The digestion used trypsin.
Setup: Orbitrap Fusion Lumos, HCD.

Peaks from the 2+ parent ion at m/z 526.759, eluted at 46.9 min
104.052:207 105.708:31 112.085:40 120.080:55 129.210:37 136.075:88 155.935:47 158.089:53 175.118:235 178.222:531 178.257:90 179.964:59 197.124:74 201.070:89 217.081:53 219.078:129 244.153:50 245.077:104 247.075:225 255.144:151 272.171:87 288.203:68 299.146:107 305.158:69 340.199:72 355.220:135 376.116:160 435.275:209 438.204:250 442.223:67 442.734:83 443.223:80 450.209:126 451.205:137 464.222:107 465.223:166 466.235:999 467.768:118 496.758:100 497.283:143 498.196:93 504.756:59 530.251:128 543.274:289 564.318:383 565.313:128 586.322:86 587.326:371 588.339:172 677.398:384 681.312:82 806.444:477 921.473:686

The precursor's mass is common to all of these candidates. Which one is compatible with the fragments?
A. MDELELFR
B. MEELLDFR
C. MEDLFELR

A, sequence MDELELFR. Totals of matched b and y ions: 8 for A, 2 for B and 6 for C.

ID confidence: very high
Annotated peaks: y1 +R at 175.118 | y3 +LF at 435.275 | y4 +E at 564.318 | y5 +L at 677.398 | y6 +E at 806.444 | y7 +D at 921.473 | b2 +MD at 247.075 | b3 +E at 376.116 | y1-NH3 at 158.089 | y2-NH3 at 305.158 | a2 at 219.078 | imm. M at 104.052 | imm. F at 120.080